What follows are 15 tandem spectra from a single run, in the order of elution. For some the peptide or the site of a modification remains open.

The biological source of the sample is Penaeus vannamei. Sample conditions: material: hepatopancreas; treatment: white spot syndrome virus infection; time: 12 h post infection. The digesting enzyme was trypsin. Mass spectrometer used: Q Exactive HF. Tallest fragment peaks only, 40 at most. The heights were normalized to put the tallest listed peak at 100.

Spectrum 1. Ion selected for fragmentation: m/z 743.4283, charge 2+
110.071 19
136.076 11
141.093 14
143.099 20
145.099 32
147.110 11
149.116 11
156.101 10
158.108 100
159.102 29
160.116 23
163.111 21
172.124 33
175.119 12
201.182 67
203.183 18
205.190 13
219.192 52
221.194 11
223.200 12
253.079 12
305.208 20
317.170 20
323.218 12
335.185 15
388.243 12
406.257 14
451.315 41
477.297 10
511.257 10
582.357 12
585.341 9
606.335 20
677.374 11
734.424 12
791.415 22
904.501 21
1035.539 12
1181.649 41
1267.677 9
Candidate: [iTRAQ8plex]-TAEANLMK[iTRAQ8plex]
Confidence in the match: 99%
Other contenders: -
Mass error: -4.2 ppm; Bond coverage: 7 of 7
Peaks accounted for: 451.315 y1, 582.357 y2, 406.257 b1, 477.297 b2, 606.335 b3, 677.374 b4, 791.415 b5, 904.501 b6, 1035.539 b7, 734.424 parent-H2O++

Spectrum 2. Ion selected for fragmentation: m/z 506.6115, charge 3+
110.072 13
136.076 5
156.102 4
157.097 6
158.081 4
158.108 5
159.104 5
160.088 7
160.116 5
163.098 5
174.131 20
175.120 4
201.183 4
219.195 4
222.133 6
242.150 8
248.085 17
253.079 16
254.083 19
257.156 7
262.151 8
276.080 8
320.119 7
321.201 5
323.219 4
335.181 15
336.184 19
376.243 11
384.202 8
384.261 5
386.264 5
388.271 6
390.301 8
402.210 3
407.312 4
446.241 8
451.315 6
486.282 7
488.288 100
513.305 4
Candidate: [iTRAQ8plex]-AHVTLSDIDSR
Confidence in the match: 90%
Other contenders: -
Mass error: -1.7 ppm; Bond coverage: 4 of 10
Peaks accounted for: 175.120 y1, 262.151 y2, 376.243 b1, 513.305 b2, 257.156 b2++, 110.072 immonium H

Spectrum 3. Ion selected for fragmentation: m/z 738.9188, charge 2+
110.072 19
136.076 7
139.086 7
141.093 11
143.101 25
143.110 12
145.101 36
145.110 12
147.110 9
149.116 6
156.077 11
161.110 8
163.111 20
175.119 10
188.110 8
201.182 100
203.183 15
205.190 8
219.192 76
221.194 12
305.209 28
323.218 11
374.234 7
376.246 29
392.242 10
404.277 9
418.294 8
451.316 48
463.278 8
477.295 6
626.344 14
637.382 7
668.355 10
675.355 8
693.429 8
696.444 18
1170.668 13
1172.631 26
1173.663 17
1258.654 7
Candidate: [iTRAQ8plex]-AC[Carbamidomethyl]FETIK[iTRAQ8plex]
Confidence in the match: 55%
Other contenders: anything else, probability 45%
Peaks accounted for: 451.316 y1, 376.246 b1

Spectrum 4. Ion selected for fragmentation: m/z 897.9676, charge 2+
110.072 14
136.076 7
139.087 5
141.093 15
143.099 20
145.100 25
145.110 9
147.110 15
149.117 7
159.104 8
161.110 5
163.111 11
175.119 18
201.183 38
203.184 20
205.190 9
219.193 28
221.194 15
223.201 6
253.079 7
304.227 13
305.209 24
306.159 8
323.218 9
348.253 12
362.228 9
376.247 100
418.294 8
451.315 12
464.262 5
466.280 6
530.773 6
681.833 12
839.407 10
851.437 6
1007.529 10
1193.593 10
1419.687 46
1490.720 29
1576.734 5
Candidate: [iTRAQ8plex]-APEGEGVTFNSLNR
Confidence in the match: 90%
Other contenders: -
Mass error: -0.5 ppm; Bond coverage: 5 of 13
Peaks accounted for: 175.119 y1, 851.437 y7, 1007.529 y9, 1193.593 y11, 1419.687 y13, 376.247 b1, 348.253 a1

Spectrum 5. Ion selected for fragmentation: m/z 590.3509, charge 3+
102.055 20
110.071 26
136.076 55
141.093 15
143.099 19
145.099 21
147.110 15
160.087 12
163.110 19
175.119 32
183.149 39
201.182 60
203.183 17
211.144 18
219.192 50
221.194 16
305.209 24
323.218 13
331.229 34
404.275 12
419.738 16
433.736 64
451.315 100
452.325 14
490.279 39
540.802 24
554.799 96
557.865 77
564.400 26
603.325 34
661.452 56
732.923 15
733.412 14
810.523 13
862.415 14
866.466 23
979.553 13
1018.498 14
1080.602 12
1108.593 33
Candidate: [iTRAQ8plex]-RFEELEPIK[iTRAQ8plex]
Confidence in the match: 99%
Other contenders: -
Mass error: -2.0 ppm; Bond coverage: 5 of 8
Peaks accounted for: 451.315 y1, 564.400 y2, 661.452 y3, 331.229 y3++, 866.466 b4, 433.736 b4++, 979.553 b5, 490.279 b5++, 1108.593 b6, 554.799 b6++, 603.325 b7++, 1080.602 a6, 183.149 int PI-CO, 211.144 int PI, 102.055 immonium E

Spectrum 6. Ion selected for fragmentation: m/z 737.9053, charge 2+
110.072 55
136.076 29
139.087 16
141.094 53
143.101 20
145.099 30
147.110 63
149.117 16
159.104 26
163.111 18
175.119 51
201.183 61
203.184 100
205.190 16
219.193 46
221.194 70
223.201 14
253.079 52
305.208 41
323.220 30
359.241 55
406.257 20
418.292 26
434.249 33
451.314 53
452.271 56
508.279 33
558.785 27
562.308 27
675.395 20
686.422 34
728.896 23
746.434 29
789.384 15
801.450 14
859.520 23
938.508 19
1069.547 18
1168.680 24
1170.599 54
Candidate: [iTRAQ8plex]-TMHDVLDIAR
Confidence in the match: 99%
Other contenders: -
Mass error: +3.0 ppm; Bond coverage: 6 of 9
Peaks accounted for: 175.119 y1, 359.241 y3, 686.422 y6, 801.450 y7, 938.508 y8, 1069.547 y9, 406.257 b1, 789.384 b4, 558.785 b7++, 728.896 parent-H2O++, 110.072 immonium H

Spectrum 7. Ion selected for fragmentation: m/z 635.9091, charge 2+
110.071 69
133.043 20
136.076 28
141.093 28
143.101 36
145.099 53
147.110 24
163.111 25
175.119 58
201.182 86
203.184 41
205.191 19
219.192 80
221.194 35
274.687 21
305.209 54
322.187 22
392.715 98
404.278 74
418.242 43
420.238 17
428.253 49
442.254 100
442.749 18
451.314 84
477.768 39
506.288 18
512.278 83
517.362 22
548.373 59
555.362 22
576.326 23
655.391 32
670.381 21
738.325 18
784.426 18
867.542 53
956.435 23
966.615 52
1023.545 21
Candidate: [iTRAQ8plex]-VIVPGVVGAR
Confidence in the match: 90%
Other contenders: -
Mass error: -3.1 ppm; Bond coverage: 4 of 9
Peaks accounted for: 175.119 y1, 655.391 y7, 867.542 y9, 404.278 b1, 517.362 b2

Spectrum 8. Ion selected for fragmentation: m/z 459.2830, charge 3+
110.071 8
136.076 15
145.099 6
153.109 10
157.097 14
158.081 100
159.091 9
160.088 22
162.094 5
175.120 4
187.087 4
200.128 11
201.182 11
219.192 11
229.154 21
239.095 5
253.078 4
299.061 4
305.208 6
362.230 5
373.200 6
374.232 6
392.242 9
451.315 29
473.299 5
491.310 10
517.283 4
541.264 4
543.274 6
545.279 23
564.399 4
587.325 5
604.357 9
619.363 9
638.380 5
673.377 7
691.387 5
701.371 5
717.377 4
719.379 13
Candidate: [iTRAQ8plex]-SVFSSLK[iTRAQ8plex]
Confidence in the match: 90%
Other contenders: -
Mass error: -4.4 ppm; Bond coverage: 5 of 6
Peaks accounted for: 451.315 y1, 564.399 y2, 392.242 b1, 491.310 b2, 638.380 b3, 473.299 b2-H2O, 305.208 tag ion

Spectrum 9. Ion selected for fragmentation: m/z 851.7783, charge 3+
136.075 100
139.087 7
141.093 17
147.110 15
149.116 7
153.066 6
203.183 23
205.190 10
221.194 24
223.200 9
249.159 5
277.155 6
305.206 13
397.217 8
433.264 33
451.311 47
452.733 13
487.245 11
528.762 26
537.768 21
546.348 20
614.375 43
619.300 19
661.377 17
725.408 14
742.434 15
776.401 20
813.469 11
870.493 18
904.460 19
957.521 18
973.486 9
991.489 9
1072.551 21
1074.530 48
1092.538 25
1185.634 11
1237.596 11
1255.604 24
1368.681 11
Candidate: [iTRAQ8plex]-QIDDQSTYLLDSGAQYK[iTRAQ8plex]
Confidence in the match: 99%
Other contenders: -
Mass error: -3.5 ppm; Bond coverage: 16 of 16
Peaks accounted for: 451.311 y1, 614.375 y2, 742.434 y3, 813.469 y4, 870.493 y5, 957.521 y6, 1072.551 y7, 1185.634 y8, 433.264 b1, 546.348 b2, 661.377 b3, 776.401 b4, 904.460 b5, 991.489 b6, 1092.538 b7, 1255.604 b8, 1368.681 b9, 725.408 y3-NH3, 973.486 b6-H2O, 1074.530 b7-H2O, 1237.596 b8-H2O, 136.075 immonium Y

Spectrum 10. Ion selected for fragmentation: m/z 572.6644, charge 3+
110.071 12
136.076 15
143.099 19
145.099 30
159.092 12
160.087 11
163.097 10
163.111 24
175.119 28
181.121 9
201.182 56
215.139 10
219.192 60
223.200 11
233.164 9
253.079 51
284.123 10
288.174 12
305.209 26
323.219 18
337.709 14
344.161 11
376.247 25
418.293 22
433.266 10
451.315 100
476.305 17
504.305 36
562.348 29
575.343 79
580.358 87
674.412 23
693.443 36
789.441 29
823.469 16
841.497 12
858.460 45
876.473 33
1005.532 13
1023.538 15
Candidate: [iTRAQ8plex]-AGAAVDSFIEK[iTRAQ8plex]
Confidence in the match: 99%
Other contenders: -
Mass error: -0.1 ppm; Bond coverage: 10 of 10
Peaks accounted for: 451.315 y1, 580.358 y2, 693.443 y3, 376.247 b1, 433.266 b2, 504.305 b3, 575.343 b4, 674.412 b5, 789.441 b6, 876.473 b7, 1023.538 b8, 562.348 y2-H2O, 858.460 b7-H2O, 1005.532 b8-H2O, 476.305 a3, 305.209 tag ion

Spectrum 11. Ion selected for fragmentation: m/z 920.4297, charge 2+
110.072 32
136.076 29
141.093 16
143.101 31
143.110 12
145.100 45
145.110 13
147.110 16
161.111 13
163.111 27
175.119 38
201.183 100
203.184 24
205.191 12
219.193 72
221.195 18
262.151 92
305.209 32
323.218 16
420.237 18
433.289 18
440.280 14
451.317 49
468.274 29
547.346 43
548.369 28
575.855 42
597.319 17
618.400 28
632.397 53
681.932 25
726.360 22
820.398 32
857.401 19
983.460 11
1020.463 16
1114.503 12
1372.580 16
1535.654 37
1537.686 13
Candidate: [iTRAQ8plex]-YEEMYPAFQDSR
Confidence in the match: 99%
Other contenders: -
Mass error: -0.2 ppm; Bond coverage: 7 of 11
Peaks accounted for: 175.119 y1, 262.151 y2, 820.398 y7, 983.460 y8, 1114.503 y9, 1372.580 y11, 468.274 b1, 597.319 b2, 726.360 b3, 857.401 b4, 1020.463 b5, 440.280 a1, 136.076 immonium Y

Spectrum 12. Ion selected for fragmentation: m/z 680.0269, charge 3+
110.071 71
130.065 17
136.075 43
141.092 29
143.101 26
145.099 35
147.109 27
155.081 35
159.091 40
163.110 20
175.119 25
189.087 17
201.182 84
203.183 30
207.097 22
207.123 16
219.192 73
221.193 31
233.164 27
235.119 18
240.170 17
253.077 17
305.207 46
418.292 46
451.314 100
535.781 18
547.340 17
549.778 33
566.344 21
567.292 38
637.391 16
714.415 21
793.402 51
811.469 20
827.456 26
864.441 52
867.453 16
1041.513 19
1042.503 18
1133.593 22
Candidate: [iTRAQ8plex]-LEMDAPHLNFDK[iTRAQ8plex]
Confidence in the match: 90%
Other contenders: -
Mass error: -11.1 ppm; Bond coverage: 8 of 11
Peaks accounted for: 451.314 y1, 566.344 y2, 827.456 y4, 418.292 b1, 547.340 b2, 793.402 b4, 864.441 b5, 549.778 b7++, 110.071 immonium H

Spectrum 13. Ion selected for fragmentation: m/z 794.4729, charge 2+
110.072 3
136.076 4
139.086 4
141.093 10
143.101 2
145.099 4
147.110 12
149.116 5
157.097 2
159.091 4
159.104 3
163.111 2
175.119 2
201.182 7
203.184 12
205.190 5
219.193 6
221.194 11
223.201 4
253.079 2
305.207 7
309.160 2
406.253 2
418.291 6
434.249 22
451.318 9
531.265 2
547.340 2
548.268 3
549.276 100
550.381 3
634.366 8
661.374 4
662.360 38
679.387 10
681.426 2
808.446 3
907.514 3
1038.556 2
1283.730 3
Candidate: [iTRAQ8plex]-LENFVMVK[iTRAQ8plex]
Confidence in the match: 90%
Other contenders: -
Mass error: -0.2 ppm; Bond coverage: 7 of 7
Peaks accounted for: 451.318 y1, 550.381 y2, 681.426 y3, 418.291 b1, 547.340 b2, 661.374 b3, 808.446 b4, 907.514 b5, 1038.556 b6

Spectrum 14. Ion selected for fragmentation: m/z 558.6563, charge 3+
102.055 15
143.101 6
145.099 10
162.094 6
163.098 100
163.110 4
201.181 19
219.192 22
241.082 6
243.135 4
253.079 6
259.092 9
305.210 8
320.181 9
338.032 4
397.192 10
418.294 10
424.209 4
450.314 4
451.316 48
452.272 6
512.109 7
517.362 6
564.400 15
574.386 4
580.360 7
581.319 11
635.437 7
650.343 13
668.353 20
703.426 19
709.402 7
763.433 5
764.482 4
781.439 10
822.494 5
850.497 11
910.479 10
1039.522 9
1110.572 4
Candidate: [iTRAQ8plex]-FESIEEALK[iTRAQ8plex]
Confidence in the match: 99%
Other contenders: -
Mass error: -1.6 ppm; Bond coverage: 7 of 8
Peaks accounted for: 451.316 y1, 564.400 y2, 635.437 y3, 764.482 y4, 581.319 b2, 668.353 b3, 781.439 b4, 910.479 b5, 1039.522 b6, 1110.572 b7, 650.343 b3-H2O, 763.433 b4-H2O, 102.055 immonium E, 305.210 tag ion
Another precursor seems to contribute: [iTRAQ8plex]-LVGEFLEEK[iTRAQ8plex] (3+), giving 517.362 b2, 574.386 b3, 580.360 y2, 703.426 b4, 709.402 y3, 850.497 b5

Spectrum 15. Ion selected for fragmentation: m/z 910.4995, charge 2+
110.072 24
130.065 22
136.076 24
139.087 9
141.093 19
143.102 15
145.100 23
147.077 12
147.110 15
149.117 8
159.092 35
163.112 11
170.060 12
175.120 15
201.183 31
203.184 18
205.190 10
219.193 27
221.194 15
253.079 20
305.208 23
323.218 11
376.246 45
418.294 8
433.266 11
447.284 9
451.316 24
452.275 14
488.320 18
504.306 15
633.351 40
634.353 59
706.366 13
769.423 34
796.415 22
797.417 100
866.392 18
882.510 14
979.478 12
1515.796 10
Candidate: [iTRAQ8plex]-FSHEAEVLDSLIR
Confidence in the match: 90%
Other contenders: -
Mass error: +3.4 ppm; Bond coverage: 3 of 12
Peaks accounted for: 175.120 y1, 488.320 y4, 452.275 b1, 110.072 immonium H